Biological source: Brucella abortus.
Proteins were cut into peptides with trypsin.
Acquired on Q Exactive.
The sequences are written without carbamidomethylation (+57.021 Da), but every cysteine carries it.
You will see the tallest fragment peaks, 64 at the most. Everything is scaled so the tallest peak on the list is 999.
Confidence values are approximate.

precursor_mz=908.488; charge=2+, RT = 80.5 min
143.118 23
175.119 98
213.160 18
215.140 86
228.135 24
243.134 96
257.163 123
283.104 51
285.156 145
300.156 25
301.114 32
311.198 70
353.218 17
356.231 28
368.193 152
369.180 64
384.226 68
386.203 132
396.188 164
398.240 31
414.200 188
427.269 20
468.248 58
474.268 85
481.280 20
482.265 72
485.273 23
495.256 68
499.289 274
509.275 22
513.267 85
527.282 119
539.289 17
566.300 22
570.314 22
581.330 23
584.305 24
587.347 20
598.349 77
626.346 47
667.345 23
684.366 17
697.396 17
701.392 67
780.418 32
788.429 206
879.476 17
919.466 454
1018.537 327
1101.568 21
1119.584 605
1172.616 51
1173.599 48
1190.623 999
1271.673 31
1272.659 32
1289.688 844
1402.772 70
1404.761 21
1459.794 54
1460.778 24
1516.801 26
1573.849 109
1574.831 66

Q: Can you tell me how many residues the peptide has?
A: The peptide is 18 residues long.

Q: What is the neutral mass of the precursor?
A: 1814.961 Da, i.e. (m/z − 1.00728) × 2.

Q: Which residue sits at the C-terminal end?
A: The residue is arginine (R).

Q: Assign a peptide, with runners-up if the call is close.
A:
* LEGGGIVATVMSNLGLER (confidence 0.99)

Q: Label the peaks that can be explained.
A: y1 +R at 175.119 | y4 +GLE at 474.268 | y5 +L at 587.347 | y6 +N at 701.392 | y7 +S at 788.429 | y8 +M at 919.466 | y9 +V at 1018.537 | y10 +T at 1119.584 | y11 +A at 1190.623 | y12 +V at 1289.688 | y13 +I at 1402.772 | y14 +G at 1459.794 | y15 +G at 1516.801 | y16 +G at 1573.849 | b2 +LE at 243.134 | b3 +G at 300.156 | b5 +GG at 414.200 | b6 +I at 527.282 | b7 +V at 626.346 | b8 +A at 697.396 | y6-NH3 at 684.366 | y10-H2O at 1101.568 | y11-H2O at 1172.616 | y11-NH3 at 1173.599 | y12-H2O at 1271.673 | y12-NH3 at 1272.659 | b5-H2O at 396.188 | b6-H2O at 509.275 | b9-H2O at 780.418 | a2 at 215.140 | a5 at 386.203 | a6 at 499.289 | IV internal at 213.160 | NL internal at 228.135 | NLG internal at 285.156 | EGGG internal at 301.114 | NLGL internal at 398.240

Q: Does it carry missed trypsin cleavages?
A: No missed cleavages.

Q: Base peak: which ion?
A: That's y11 at m/z 1190.623, in other words the last 11 residues (ATVMSNLGLER), charge 1+.